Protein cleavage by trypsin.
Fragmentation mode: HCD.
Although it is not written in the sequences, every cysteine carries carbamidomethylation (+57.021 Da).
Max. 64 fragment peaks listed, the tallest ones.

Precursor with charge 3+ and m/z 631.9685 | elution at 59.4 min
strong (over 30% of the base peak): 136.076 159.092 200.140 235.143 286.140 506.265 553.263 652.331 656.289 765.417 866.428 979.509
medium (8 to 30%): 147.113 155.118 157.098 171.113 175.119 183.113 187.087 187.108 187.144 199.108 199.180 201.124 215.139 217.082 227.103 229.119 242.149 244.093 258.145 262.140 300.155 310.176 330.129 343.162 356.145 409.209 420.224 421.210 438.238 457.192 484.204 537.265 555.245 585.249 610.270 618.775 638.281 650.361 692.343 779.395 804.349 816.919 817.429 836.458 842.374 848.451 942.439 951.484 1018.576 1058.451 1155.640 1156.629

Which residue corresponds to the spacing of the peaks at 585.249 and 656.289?
The two peaks differ by 71.040; this matches alanine (A), residue mass 71.037.

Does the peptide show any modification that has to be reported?
No, nothing to report.

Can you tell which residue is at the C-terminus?
Lysine (K).

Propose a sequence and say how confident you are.
TPEEQAWTDAIVDQYK (confidence 99%)

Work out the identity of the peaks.
136.076 [Y immonium] | 147.113 [y1] | 159.092 [W immonium] | 171.113 [a2] | 199.108 [b2] | 300.155 [a3] | 310.176 [y2] | 343.162 [internal-VDQ] | 356.145 [internal-PEE] | 420.224 [y3-H2O] | 421.210 [y3-NH3] | 438.238 [y3] | 457.192 [b4] | 484.204 [internal-PEEQ] | 553.263 [y4] | 555.245 [internal-PEEQA] | 585.249 [b5] | 638.281 [b6-H2O] | 652.331 [y5] | 656.289 [b6] | 765.417 [y6] | 836.458 [y7] | 842.374 [b7] | 951.484 [y8] | 1058.451 [b9]

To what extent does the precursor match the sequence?
Against the calculated m/z of 631.9670, the error is +2.3 ppm.

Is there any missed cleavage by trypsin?
Zero.

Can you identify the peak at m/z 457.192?
m/z 457.192 is b4: the first 4 residues (TPEE), charge 1+.